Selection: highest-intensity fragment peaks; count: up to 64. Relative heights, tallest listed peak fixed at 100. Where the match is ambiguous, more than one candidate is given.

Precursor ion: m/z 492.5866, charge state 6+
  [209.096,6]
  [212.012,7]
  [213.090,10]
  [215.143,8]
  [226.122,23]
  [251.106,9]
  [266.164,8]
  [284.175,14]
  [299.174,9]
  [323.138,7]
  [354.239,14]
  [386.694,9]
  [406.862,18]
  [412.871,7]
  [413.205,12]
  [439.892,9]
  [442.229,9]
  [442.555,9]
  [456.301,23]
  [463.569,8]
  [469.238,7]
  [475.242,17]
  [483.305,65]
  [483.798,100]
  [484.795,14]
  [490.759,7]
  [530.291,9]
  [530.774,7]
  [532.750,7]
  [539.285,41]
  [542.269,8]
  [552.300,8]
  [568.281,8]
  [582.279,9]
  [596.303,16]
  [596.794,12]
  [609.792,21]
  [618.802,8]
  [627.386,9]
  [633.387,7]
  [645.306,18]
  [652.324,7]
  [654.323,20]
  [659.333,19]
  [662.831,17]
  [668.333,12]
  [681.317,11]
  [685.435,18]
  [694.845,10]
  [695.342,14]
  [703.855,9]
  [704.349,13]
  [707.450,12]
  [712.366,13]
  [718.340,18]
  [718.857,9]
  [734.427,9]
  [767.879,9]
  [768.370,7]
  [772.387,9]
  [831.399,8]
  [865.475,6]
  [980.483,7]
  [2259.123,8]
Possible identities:
1) VPGNFHVSTHSATAQPQNPDMTHVIHK (fairly high, 90%)
Modified residues: none | Precursor mass error: +15.4 ppm | From protein: Endoplasmic reticulum-Golgi intermediate compartment protein 1 (ERGIC1, Q969X5) | Protein's organism: Homo sapiens | Stretches of unproven order: V1-H6, V7-S11, A12-T13, P16-Q17, H23-I25, H26-K27
Ion assignments: 539.285 y9^2, 659.333 b13-H2O^2, 596.303 y10^2, 284.175 y2, 695.342 b14-NH3^2, 668.333 b13^2, 694.845 b14-H2O^2, 703.855 b14^2, 582.279 b11^2, 767.879 b15^2, 734.427 y6, 266.164 y2-H2O, 980.483 y8, 633.387 y5, 490.759 y8^2, 652.324 b6, 530.774 y9-NH3^2, 865.475 y7

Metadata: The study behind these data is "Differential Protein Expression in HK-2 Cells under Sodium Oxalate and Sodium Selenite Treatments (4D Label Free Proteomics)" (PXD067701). The sample comes from Homo sapiens. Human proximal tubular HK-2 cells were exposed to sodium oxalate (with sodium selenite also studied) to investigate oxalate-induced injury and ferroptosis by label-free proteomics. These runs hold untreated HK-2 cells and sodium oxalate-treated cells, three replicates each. Sample conditions: strain: HK-2; material: cells. Proteins were subjected to digestion with trypsin. Tandem mass spectra were obtained on Q Exactive by means of HCD fragmentation.